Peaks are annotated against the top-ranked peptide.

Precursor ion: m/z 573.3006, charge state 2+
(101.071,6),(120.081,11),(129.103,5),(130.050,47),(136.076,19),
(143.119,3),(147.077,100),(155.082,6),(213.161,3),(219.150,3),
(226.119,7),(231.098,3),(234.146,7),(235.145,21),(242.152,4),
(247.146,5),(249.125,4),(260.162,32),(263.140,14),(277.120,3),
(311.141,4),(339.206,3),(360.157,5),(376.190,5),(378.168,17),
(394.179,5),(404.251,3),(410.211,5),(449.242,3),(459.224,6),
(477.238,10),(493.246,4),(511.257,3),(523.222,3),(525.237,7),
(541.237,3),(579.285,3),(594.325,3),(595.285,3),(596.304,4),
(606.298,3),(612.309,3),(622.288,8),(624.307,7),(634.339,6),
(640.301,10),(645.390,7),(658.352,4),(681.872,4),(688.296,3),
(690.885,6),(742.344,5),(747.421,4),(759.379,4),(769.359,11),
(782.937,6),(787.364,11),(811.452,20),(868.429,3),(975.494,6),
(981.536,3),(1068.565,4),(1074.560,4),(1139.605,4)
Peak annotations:
147.077  y1 +Q
260.162  y2 +I
263.140  b2 +VY
410.211  b3 +F
511.257  b4 +T
640.301  b5 +E
787.364  b6 +F
130.050  y1-NH3
242.152  y2-H2O
493.246  b4-H2O
622.288  b5-H2O
769.359  b6-H2O
868.429  b7-H2O
235.145  a2
612.309  a5
759.379  a6
213.161  VI internal
219.150  FV-CO internal
231.098  TE internal
247.146  FV internal
249.125  FT internal
277.120  EF internal
311.141  YF internal
360.157  FTE-H2O internal
376.190  EFV internal
378.168  FTE internal
477.238  TEFV internal
525.237  FTEF internal
101.071  imm(Q)
120.081  imm(F)
136.076  imm(Y)
Putative IDs: {"VYFTEFVIQ": "99%"}
Modified residues: none
Theoretical neutral mass: 1144.5805 Da
Matched intensity: 70%
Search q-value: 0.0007
From protein: Flagellar protein FliL (DVU_0047, Q72G16)
Measured neutral mass: 1144.587 Da
Residues the ladder does not order: V1-Y2

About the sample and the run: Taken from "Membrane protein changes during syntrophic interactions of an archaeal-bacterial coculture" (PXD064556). The study's record names Nitratidesulfovibrio vulgaris str. Hildenborough and Methanococcus maripaludis S2. Proteolytic enzyme: trypsin. Data were collected with HCD fragmentation on Orbitrap Exploris 480.